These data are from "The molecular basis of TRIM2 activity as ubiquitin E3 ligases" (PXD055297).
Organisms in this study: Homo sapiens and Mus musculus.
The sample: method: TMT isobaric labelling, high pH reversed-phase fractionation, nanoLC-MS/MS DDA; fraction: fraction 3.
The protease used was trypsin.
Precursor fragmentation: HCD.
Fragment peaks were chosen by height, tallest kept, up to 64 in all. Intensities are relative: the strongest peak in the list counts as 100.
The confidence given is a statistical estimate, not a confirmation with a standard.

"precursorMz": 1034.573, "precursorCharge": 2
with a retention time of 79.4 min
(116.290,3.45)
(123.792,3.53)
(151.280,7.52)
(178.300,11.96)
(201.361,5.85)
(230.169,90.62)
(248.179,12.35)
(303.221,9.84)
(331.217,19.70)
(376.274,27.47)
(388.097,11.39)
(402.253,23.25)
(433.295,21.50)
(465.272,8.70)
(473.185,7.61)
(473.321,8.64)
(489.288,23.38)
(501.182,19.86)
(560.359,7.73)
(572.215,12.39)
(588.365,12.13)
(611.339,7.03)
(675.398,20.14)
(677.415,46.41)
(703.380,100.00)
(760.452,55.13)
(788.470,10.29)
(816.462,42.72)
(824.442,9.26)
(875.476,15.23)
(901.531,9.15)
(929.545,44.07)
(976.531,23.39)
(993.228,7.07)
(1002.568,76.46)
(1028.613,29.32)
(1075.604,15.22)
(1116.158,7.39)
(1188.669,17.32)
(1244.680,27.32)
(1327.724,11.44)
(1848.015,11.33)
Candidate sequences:
1. (tmt)-TASVDIIVTDM(ox)PFGK(tmt) (firm)
Modified residues: a TMT 6/10/11-plex tag on the N-terminus, oxidation on M11 and a TMT 6/10/11-plex tag on K15
Calculated monoisotopic mass: 2067.1328 Da
Share of listed intensity explained: 77%
Cleavages seen: 11 of 14
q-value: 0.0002
Protein: tRNA (guanine(6)-N(2))-methyltransferase THUMP3 (Thumpd3, P97770)
Location: 399-413
Taxon: Mus musculus
Fragment ions: 376.274: y1; 433.295: y2; 677.415: y4; 824.442: y5; 331.217: b1; 402.253: b2; 489.288: b3; 703.380: b5; 816.462: b6; 929.545: b7; 1028.613: b8; 1244.680: b10; 760.452: y5-CH4SO; 875.476: y6-CH4SO; 976.531: y7-CH4SO; 1188.669: y9-CH4SO; 1327.724: b11-CH4SO; 303.221: a1; 788.470: a6; 1002.568: precursor-CH4SO^2; 230.169: tag ion